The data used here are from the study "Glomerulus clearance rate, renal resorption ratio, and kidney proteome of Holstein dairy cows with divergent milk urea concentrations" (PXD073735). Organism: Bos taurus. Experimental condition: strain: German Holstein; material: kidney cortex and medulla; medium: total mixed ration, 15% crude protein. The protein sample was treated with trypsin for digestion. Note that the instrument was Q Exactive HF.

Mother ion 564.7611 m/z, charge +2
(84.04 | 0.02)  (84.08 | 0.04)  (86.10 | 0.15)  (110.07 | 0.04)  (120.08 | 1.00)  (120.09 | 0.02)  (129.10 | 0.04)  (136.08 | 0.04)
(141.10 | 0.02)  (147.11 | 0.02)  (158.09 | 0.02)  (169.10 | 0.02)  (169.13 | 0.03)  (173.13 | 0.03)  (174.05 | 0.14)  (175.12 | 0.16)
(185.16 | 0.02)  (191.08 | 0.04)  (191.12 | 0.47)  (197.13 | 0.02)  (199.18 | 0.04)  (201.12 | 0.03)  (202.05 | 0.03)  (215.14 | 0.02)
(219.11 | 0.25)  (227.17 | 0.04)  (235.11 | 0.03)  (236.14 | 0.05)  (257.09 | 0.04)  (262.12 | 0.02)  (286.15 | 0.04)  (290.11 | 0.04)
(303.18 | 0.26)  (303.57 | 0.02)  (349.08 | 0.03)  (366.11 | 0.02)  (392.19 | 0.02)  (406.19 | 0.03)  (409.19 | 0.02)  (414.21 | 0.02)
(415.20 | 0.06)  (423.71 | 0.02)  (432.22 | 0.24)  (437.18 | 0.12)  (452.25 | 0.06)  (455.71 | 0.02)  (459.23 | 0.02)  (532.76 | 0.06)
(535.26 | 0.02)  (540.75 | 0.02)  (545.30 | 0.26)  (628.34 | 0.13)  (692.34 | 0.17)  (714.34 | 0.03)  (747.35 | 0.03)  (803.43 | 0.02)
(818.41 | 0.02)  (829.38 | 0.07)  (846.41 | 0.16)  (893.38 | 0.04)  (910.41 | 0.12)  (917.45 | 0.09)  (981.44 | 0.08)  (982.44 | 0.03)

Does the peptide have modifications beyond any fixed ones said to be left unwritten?
Yes, it has dioxidation on W3 and oxidation on M4.

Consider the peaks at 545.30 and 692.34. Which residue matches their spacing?
With a residue mass of 147.04, methionine (M) with oxidation matches the gap of 147.04.

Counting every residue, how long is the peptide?
8 residues in total.

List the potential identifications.
FAW(diox)M(ox)IEQR, 90%

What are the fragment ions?
F immonium at 120.08; a2 at 191.12; y4 at 545.30; y2 at 303.18; b2 at 219.11; y3 at 432.22; y5 at 692.34; y6-CH4SO at 846.41; y1 at 175.12; L/I immonium at 86.10; y5-CH4SO at 628.34; b3 at 437.18; y6 at 910.41; y7-CH4SO at 917.45; y7 at 981.44; y3-NH3 at 415.20; prec-CH4SO++ at 532.76; y6-NH3 at 893.38; y2-NH3 at 286.15; internal AW(diox) at 290.11; a3 at 409.19; y6++ at 455.71; E-H2O immonium at 84.04; y3-H2O at 414.21; internal W(diox)M(ox) at 366.11; y1-NH3 at 158.09; internal AW(diox)-CO at 262.12; y6-CH4SO++ at 423.71

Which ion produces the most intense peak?
mz=120.08; ion=F immonium; description=the immonium ion of phenylalanine